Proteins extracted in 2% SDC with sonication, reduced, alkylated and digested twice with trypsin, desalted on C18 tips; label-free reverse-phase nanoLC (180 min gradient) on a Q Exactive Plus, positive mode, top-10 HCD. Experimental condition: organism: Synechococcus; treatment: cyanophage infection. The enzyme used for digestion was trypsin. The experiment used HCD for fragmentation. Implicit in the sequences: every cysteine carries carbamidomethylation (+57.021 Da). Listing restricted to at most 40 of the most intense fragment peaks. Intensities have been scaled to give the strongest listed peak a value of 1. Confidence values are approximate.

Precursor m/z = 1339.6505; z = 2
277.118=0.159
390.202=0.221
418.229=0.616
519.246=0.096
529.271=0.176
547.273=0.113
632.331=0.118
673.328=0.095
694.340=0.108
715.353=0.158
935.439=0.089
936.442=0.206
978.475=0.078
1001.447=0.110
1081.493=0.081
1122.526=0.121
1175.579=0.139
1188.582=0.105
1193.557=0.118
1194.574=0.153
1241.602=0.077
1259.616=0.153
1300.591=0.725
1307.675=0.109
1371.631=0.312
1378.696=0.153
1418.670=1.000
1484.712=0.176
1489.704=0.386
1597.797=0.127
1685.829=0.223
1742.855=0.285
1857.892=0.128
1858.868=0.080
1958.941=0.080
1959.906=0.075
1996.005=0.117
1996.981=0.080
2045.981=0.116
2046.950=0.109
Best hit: AEQPAGEGPMLLLAPAGSTGDWPEQR (probable)
Modified residues: none
Error: +2.2 ppm
Backbone bonds with an ion: 8 of 25
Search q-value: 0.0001
Order not shown by the fragments: A1-Q3, P4-E7, G8-L11, P15-D21, P23-R26
Annotated peaks: {"529.271": "y4+", "715.353": "y5+ +W", "1300.591": "y12+", "1371.631": "y13+ +A", "1484.712": "y14+ +L", "1597.797": "y15+ +L", "1996.005": "y19+", "1175.579": "y23++", "1081.493": "b11+", "1194.574": "b12+ +L", "1307.675": "b13+ +L", "1378.696": "b14+ +A"}